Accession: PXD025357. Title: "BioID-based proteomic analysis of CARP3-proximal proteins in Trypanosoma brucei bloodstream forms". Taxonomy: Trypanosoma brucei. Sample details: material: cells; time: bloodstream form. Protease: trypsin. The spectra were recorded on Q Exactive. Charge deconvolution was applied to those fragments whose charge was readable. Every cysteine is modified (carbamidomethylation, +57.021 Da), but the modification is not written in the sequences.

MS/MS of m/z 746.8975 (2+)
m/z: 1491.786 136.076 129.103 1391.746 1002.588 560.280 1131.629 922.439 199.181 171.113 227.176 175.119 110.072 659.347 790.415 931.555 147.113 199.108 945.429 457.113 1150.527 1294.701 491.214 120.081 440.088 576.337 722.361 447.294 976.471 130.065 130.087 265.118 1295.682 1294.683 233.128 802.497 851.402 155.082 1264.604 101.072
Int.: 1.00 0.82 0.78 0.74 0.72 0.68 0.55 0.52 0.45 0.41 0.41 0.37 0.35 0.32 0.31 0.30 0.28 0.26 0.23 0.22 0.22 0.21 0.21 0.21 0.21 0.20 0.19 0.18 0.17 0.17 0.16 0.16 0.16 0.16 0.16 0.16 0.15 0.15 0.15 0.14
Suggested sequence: TPYEAELIETAKK
Certainty: almost certain
Mods: none; Molecular formula: C67H109N15O23; Theoretical neutral mass: 1491.7821 Da; Mass error: -1.1 ppm; Share of listed intensity explained: 45%; Bonds covered: 8 of 12; Source protein: Fructose-bisphosphate aldolase, glycosomal (ALD, P07752); Protein positions: 20-32; Measured neutral mass: 1491.780 Da; Residues whose order the peaks leave open: E6-I8, T10-K12
Fragment matches: y1-H2O at 129.103, y1-NH3 at 130.087, imm. Y at 136.076, y1 at 147.113, a2 at 171.113, b2 at 199.108, y4 at 447.294, b4 at 491.214, y5 at 576.337, y8 at 931.555, y9 at 1002.588, y10 at 1131.629, y11 at 1294.683, y11 isotope at 1295.682, y12 at 1391.746